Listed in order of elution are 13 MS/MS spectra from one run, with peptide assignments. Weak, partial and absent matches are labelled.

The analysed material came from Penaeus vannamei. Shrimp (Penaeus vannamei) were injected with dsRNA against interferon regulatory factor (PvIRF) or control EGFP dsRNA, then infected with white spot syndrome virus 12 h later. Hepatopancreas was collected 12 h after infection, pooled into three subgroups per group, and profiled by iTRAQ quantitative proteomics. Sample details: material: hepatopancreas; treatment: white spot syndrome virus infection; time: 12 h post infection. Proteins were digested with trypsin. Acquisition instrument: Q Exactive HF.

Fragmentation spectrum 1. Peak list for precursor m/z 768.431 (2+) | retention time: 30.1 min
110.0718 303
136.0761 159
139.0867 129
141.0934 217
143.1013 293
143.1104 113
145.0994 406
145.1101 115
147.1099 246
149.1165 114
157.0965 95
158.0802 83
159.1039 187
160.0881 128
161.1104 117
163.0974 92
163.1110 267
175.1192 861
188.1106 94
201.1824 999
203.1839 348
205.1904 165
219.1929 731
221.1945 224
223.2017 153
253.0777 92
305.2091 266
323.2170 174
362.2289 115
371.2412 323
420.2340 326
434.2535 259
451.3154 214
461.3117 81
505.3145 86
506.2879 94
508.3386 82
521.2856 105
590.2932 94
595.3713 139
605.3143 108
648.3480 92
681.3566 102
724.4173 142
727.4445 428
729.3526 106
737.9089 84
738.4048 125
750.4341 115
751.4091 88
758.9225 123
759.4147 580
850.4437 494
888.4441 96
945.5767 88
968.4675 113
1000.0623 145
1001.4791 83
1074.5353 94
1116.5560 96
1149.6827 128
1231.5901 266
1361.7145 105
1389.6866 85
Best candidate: none found

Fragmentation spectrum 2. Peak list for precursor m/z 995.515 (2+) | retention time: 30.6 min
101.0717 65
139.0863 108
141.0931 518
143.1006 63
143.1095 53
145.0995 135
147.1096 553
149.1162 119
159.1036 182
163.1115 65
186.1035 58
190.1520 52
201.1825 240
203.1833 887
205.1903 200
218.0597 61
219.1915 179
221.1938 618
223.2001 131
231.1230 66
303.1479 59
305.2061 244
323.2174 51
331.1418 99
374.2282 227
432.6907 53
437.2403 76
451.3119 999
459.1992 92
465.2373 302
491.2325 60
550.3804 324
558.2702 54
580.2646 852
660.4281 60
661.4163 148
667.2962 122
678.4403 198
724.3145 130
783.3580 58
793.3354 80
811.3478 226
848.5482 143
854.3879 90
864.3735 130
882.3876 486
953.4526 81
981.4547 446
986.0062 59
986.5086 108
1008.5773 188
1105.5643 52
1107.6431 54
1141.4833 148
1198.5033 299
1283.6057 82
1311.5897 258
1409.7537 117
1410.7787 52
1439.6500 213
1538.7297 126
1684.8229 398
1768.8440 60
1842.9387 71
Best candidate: (itraq8)-C(cam)DSGSAVC(cam)GIQVK(itraq8) isolated at M+1 (confidence 0.99)
Assignments:
101.0717 Imm-Q
218.0597 int C(cam)G
331.1418 int AVC(cam)
437.2403 a1
451.3119 y1
459.1992 int C(cam)GIQ
465.2373 b1
550.3804 y2
580.2646 b2
660.4281 y3-18
661.4163 y3-17
667.2962 b3
678.4403 y3
724.3145 b4
783.3580 a5
793.3354 b5-18
811.3478 b5
848.5482 y5
854.3879 a6
864.3735 b6-18
882.3876 b6
953.4526 a7
981.4547 b7
986.0062 p-18^2+
986.5086 p-17^2+
1008.5773 y6
1107.6431 y7
1141.4833 b8
1198.5033 b9
1311.5897 b10
1409.7537 y11
1439.6500 b11
1538.7297 b12

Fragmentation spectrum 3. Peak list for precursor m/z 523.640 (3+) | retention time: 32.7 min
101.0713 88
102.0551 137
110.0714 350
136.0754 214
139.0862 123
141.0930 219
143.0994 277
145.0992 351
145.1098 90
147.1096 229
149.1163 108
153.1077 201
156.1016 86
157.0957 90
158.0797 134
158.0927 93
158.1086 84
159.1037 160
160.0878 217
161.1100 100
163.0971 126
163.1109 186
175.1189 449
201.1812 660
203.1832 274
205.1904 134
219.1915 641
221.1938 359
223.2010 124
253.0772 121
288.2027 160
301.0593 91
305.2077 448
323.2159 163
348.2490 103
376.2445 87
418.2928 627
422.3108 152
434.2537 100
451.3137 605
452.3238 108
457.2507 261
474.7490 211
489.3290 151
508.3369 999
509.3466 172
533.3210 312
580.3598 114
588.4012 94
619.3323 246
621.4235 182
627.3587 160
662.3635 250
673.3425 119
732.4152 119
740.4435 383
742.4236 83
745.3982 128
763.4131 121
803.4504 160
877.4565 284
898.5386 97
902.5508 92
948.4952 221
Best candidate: (itraq8)-LDETNALGK(itraq8) (confidence 0.99)
Assignments:
102.0551 Imm-E
418.2928 b1
451.3137 y1
508.3369 y2
533.3210 b2
621.4235 y3
662.3635 b3
745.3982 b4-18
763.4131 b4
877.4565 b5
948.4952 b6

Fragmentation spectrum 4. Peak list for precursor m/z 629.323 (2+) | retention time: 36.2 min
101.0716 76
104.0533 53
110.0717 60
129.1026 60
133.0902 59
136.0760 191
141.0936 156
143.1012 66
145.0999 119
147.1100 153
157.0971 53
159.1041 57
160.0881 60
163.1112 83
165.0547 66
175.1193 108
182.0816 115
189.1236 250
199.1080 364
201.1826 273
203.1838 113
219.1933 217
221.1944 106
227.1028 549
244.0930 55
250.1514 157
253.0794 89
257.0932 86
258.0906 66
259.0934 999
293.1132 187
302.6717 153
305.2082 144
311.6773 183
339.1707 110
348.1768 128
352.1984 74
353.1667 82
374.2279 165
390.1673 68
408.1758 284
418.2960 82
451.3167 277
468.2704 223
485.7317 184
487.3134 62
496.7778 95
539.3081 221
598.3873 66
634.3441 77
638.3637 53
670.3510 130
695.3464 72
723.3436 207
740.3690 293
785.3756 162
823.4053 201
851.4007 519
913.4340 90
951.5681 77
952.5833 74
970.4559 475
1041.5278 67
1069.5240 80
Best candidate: (itraq8)-YAMDQGVVA (confidence 0.99)
Assignments:
101.0716 Imm-Q
104.0533 Imm-M
136.0760 Imm-Y
189.1236 y2
468.2704 b1
539.3081 b2
670.3510 b3
785.3756 b4
913.4340 b5
970.4559 b6
1041.5278 a7
1069.5240 b7

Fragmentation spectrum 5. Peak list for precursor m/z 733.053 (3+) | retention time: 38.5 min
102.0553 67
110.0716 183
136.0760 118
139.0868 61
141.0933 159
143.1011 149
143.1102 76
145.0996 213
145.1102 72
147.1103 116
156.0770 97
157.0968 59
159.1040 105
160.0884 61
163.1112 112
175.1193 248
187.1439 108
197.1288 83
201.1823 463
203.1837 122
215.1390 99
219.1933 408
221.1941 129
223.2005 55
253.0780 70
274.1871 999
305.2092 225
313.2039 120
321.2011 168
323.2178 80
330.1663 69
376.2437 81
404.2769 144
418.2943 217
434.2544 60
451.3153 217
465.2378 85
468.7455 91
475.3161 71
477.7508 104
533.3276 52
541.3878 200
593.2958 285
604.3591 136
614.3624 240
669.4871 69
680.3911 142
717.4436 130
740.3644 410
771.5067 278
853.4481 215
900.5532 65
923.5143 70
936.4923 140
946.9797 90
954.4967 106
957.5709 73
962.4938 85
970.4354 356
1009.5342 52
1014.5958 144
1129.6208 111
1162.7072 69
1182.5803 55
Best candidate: (itraq8)-LFDK(itraq8)N(deam)HEEWDVR (confidence 0.50); alternatively something else (confidence 0.50)
Assignments:
102.0553 Imm-E
110.0716 Imm-H
175.1193 y1
274.1871 y2
418.2943 b1
614.3624 b5^2+
680.3911 b3
962.4938 b10^2+
970.4354 y7

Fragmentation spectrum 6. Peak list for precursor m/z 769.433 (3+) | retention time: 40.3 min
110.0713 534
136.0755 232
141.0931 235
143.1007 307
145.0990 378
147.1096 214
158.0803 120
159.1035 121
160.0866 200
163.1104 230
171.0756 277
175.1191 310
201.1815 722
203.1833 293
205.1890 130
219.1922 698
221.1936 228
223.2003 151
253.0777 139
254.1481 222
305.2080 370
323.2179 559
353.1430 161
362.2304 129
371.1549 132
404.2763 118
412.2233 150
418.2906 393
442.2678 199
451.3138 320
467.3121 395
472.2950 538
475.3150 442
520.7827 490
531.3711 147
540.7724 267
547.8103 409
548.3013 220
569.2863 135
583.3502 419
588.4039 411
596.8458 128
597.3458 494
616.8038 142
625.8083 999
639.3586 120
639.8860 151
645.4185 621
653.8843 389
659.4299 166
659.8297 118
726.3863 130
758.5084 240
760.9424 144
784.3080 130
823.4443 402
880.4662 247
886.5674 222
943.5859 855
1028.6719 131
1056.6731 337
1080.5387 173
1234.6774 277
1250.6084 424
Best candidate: unassigned

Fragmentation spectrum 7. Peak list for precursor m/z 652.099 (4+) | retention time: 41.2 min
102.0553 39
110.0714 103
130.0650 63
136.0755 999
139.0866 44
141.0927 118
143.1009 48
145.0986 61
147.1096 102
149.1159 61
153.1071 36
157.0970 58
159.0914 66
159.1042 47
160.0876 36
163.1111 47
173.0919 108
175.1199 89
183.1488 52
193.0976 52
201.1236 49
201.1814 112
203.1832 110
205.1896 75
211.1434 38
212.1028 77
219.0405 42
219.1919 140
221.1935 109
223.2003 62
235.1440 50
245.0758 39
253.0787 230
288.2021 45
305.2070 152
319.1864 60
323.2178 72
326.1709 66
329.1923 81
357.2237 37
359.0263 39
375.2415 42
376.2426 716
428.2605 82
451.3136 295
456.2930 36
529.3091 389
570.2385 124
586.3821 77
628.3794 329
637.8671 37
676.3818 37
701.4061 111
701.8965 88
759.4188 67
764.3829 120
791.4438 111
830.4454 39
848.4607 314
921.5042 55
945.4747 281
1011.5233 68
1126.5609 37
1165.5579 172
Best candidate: (itraq8)-AC(cam)DLPNLDQNVLRPEDK(itraq8) (confidence 0.70); alternatively something else (confidence 0.30)
Assignments:
102.0553 Imm-E
376.2426 b1
451.3136 y1
637.8671 y8^2+
701.8965 y9^2+
759.4188 y10^2+
764.3829 b4
921.5042 y13^2+
1011.5233 b15-18^2+

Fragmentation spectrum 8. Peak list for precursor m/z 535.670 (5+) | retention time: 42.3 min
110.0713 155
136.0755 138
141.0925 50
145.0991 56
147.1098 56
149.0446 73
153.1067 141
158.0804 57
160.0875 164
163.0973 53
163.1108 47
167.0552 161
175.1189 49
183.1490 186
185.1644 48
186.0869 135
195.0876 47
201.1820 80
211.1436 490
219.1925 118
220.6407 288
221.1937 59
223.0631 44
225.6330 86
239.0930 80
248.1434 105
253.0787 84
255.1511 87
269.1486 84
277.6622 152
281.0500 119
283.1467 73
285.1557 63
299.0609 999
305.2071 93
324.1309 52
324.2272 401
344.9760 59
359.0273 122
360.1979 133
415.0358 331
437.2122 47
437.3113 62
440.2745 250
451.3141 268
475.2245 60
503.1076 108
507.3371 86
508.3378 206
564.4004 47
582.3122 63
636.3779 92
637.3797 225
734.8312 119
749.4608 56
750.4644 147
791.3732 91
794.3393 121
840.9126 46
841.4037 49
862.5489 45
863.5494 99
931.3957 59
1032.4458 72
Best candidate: (itraq8)-NYGGIGQVIGHEITHGFDDQGR (confidence 0.90)
Assignments:
110.0713 Imm-H
136.0755 Imm-Y
175.1189 y1
360.1979 y3
475.2245 y4
582.3122 b2
734.8312 y13^2+
791.3732 y14^2+
794.3393 y7
840.9126 y15^2+
931.3957 y8
1032.4458 y9

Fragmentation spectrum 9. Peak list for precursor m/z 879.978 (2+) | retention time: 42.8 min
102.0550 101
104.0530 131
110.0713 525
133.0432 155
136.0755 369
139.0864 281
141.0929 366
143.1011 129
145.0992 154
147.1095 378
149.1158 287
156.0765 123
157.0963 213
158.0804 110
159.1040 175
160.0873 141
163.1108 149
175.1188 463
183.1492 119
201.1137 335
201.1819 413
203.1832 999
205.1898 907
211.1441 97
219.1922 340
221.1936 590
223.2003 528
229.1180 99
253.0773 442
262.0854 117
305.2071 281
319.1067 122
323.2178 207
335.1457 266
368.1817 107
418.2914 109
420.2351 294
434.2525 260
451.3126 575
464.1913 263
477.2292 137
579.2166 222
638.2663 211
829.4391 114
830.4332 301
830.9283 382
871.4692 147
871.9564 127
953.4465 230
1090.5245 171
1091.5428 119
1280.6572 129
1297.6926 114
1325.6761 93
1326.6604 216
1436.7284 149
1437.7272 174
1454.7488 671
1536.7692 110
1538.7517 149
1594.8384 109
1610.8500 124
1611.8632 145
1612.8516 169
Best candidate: C(cam)TGYRPILEAFK(itraq8) (confidence 0.55); alternatively something else (confidence 0.45)
Assignments:
102.0550 Imm-E
133.0432 a1
136.0755 Imm-Y
262.0854 b2
319.1067 b3
451.3126 y1
638.2663 b5
871.4692 p-17^2+
1090.5245 b9

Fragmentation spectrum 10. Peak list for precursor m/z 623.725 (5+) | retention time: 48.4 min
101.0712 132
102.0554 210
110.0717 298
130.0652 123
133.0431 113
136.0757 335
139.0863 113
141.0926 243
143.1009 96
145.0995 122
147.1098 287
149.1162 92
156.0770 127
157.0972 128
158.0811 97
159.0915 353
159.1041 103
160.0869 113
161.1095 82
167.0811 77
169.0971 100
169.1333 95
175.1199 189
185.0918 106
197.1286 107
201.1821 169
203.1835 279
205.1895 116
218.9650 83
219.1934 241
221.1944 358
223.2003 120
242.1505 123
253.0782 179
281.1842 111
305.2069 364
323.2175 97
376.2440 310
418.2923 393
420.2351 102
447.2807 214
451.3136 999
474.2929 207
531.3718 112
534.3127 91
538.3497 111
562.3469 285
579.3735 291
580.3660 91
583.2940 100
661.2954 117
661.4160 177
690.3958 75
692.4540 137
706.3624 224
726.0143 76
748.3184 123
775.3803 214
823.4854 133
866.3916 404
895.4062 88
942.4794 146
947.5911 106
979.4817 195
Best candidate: (itraq8)-AASGDC(cam)IVSGWGALTEGGSSPSALQK(itraq8) (confidence 0.90)
Assignments:
101.0712 Imm-Q
102.0554 Imm-E
133.0431 Imm-C(cam)
159.0915 Imm-W
242.1505 int GAL
376.2440 b1
447.2807 b2
451.3136 y1
474.2929 y6^2+
534.3127 b3
562.3469 y2-17
579.3735 y2
692.4540 y3
706.3624 b5
866.3916 b6
947.5911 y6
979.4817 b7

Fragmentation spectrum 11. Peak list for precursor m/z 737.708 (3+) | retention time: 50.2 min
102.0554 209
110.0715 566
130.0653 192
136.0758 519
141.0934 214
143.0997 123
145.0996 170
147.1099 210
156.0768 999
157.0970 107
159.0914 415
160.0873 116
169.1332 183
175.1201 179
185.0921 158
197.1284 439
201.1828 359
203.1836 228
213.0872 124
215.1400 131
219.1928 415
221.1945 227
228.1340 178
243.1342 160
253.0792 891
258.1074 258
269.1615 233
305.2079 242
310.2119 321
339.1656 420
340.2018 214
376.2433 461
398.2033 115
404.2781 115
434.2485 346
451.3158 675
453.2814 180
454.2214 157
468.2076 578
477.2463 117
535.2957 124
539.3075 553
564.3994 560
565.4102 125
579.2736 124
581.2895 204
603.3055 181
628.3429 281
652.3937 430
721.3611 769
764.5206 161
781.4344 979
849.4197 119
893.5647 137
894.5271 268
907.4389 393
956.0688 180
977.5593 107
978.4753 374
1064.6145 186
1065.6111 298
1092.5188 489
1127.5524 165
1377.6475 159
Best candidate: (itraq8)-AYIEITTM(ox)EDDGVLAIH (confidence 0.99)
Assignments:
102.0554 Imm-E
110.0715 Imm-H
136.0758 Imm-Y
156.0768 y1
269.1615 y2
340.2018 y3
376.2433 b1
453.2814 y4
539.3075 b2
652.3937 b3
781.4344 b4
894.5271 b5
977.5593 b6-18

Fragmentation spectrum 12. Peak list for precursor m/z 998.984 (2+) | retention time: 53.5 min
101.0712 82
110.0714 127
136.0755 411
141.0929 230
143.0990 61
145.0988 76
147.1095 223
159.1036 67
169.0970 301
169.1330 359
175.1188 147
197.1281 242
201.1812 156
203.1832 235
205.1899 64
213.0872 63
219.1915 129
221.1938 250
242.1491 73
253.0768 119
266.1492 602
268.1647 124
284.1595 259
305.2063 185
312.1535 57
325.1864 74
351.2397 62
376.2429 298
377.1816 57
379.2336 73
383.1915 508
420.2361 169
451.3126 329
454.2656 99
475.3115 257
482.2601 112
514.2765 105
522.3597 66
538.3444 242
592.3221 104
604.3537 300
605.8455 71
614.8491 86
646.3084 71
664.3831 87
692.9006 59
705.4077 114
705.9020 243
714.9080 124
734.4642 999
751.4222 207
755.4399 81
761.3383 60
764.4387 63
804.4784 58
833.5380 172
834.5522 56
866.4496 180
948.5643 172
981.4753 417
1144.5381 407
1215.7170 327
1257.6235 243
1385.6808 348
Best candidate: (itraq8)-DTAIVWMN(deam)DIENDR (confidence 0.55); alternatively (itraq8)-DTAIVWMNDIENDR isolated at M+1 (confidence 0.15); alternatively something else (confidence 0.30)
Deamidation and a 13C precursor both add about 1 Da.
Assignments, taking the likeliest candidate:
175.1188 y1
420.2361 b1
592.3221 b3
646.3084 y5
705.4077 b4
761.3383 y6
804.4784 b5

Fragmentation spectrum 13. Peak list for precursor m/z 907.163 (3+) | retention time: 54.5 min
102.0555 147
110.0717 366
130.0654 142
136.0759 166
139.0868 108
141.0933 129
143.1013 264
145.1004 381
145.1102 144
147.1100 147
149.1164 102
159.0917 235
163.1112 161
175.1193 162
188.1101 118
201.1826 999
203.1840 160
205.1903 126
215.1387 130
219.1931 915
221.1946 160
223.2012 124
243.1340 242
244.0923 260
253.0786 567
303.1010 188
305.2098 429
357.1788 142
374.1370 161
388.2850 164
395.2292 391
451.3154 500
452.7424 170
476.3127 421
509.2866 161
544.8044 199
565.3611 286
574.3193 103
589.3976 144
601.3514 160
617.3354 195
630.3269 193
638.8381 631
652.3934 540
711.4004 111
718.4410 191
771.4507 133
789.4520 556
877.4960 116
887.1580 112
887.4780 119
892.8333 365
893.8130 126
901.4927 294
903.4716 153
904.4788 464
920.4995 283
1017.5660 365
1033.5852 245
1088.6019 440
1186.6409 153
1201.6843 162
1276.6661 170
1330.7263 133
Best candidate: no reliable match